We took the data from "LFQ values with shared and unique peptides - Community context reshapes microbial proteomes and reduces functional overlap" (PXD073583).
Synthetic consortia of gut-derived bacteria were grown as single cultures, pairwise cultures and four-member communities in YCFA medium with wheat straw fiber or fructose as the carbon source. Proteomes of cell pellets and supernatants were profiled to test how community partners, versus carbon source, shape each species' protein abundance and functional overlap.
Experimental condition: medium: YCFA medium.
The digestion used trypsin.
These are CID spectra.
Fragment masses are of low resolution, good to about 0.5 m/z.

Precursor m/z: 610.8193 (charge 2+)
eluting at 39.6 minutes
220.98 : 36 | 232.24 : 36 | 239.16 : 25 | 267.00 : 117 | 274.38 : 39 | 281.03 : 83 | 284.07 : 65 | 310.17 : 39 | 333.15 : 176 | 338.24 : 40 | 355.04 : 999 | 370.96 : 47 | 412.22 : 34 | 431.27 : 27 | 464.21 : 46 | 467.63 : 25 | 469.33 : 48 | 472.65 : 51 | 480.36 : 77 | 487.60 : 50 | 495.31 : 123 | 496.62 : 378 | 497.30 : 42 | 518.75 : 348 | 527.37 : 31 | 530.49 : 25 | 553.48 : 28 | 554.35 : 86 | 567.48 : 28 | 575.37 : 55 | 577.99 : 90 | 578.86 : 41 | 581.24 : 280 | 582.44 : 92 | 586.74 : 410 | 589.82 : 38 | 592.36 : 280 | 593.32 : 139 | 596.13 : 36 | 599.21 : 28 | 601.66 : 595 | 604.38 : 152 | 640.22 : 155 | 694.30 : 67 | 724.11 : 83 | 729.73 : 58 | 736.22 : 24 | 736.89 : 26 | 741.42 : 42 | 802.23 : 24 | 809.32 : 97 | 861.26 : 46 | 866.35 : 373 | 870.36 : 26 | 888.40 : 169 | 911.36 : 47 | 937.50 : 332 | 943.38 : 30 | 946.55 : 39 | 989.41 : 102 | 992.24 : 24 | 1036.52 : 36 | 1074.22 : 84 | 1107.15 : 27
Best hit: ALVAGDITM[Oxidation]TGR (0.99)
Mods: oxidation on M9
Chemical formula: C50H89N15O18S
Share of listed intensity explained: 56%
Protein match: Methionine synthase (SAMN02745229_03604, A0A1M6DX32)
Organism: Butyrivibrio fibrisolvens
Peaks accounted for:
- 232.24: y2
- 333.15: y3
- 581.24: y5
- 694.30: y6
- 809.32: y7
- 866.35: y8
- 937.50: y9
- 469.33: y9++
- 1036.52: y10
- 518.75: y10++
- 575.37: y11++
- 284.07: b3
- 355.04: b4
- 412.22: b5
- 527.37: b6
- 640.22: b7
- 741.42: b8
- 888.40: b9
- 989.41: b10
- 870.36: b9-H2O
- 601.66: parent-H2O++